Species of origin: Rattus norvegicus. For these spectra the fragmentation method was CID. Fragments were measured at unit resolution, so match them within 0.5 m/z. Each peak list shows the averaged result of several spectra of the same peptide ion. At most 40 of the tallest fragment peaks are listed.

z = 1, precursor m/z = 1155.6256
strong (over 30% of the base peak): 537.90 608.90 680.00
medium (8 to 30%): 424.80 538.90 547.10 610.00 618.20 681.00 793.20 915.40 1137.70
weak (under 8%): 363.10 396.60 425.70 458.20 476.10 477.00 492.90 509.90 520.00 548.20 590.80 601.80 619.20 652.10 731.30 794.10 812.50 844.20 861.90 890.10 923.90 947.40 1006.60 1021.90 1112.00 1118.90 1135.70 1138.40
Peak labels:
547.10,y5
618.20,y6 +A
915.40,y9 +ALL
424.80,b4
537.90,b5 +L
608.90,b6 +A
680.00,b7 +A
793.20,b8 +I
425.70,b4 iso1
538.90,b5 iso1
548.20,y5 iso1
610.00,b6 iso1
619.20,y6 iso1
681.00,b7 iso1
794.10,b8 iso1
Putative peptide: Q[Gln->pyro-Glu]EALLAAISEK (confident)
Formula: C51H86N12O18
Calculated mass: 1154.6183 Da
Intensity explained: 80%
Cleavages seen: 6 of 10
Order not fixed by the main ion series: Q1-E2, A3-L4, S9-K11